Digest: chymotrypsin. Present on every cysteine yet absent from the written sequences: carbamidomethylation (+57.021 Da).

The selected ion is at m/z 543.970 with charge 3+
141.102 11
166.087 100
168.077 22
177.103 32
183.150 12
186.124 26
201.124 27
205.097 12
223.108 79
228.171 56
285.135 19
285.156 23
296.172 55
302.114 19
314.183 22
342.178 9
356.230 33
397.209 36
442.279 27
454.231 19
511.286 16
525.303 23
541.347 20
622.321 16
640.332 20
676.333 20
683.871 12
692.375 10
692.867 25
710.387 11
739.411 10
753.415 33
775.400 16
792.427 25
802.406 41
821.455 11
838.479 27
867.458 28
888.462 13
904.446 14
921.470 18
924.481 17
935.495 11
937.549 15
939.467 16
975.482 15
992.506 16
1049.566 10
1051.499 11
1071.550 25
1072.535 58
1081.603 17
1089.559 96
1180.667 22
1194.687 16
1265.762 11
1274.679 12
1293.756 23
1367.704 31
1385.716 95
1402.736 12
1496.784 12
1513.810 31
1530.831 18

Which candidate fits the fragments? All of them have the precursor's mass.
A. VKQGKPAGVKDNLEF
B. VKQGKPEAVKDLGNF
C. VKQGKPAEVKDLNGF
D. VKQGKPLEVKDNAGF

C, sequence VKQGKPAEVKDLNGF.

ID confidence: 0.99
Peaks accounted for: y1 = 166.087, internal-GK = 186.124, y2-H2O = 205.097, y2 = 223.108, b2 = 228.171, internal-LNG = 285.156, internal-KQG = 314.183, b3 = 356.230, internal-PAEV = 397.209, internal-KQGK = 442.279, internal-PAEVK = 525.303, b5 = 541.347, internal-PAEVKD = 640.332, y6-NH3 = 676.333, y13-H2O++ = 692.867, y7-NH3 = 775.400, y7 = 792.427, b8-NH3 = 821.455, b8 = 838.479, y8-NH3 = 904.446, y8 = 921.470, b9 = 937.549, y9-NH3 = 975.482, y9 = 992.506, y10-H2O = 1071.550, y10-NH3 = 1072.535, y10 = 1089.559, b11 = 1180.667, a12 = 1265.762, y12 = 1274.679, b12 = 1293.756, y13-NH3 = 1385.716, y13 = 1402.736, y14-NH3 = 1513.810, y14 = 1530.831